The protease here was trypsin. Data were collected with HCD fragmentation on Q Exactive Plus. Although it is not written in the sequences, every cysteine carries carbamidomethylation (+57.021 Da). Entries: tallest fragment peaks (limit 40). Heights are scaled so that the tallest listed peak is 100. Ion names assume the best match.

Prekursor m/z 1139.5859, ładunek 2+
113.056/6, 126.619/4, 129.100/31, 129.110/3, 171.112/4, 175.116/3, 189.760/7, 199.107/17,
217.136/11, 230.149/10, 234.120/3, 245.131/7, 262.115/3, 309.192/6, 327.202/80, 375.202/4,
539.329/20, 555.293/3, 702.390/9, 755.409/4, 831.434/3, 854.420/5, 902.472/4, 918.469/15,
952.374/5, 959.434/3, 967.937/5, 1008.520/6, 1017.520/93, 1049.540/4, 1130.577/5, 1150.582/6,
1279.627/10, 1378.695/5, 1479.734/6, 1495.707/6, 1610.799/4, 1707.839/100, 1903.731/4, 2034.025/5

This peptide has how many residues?
20 residues in total.

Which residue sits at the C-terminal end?
Arginine, R.

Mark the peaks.
175.12 y(1) +R | 539.33 y(5) | 702.39 y(6) +Y | 831.43 y(7) +E | 902.47 y(8) +A | 1049.54 y(9) +F | 1150.58 y(10) +T | 1279.63 y(11) +E | 1378.70 y(12) +V | 1479.73 y(13) +T | 1610.80 y(14) +M | 1707.84 y(15) +P | 854.42 y(15)^2 | 918.47 y(16)^2 +K | 2034.03 y(18) +PT | 1017.52 y(18)^2 | 245.13 b(2) +MI | 1008.52 y(18)-H2O^2 | 217.14 a(2) | 1130.58 p-H2O^2 | 171.11 int LG | 199.11 int PT | 230.15 int TK | 309.19 int PTK-H2O | 327.20 int PTK | 555.29 int PTKPM

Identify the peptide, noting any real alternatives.
MIPTKPMTVETFAEYPPLGR
Estimated confidence: 99%
Competing matches: none

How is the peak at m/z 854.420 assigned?
Peak at m/z 854.420, assigned y(15)^2: the last 15 residues (PMTVETFAEYPPLGR), charge 2+.

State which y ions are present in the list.
y1, y5, y6, y7, y8, y9, y10, y11, y12, y13, y14, y15, y16 and y18.

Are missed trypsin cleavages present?
Zero missed sites.

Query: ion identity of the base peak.
Ion: y(15). m/z: 1707.839. Corresponds to the last 15 residues (PMTVETFAEYPPLGR), charge 1+.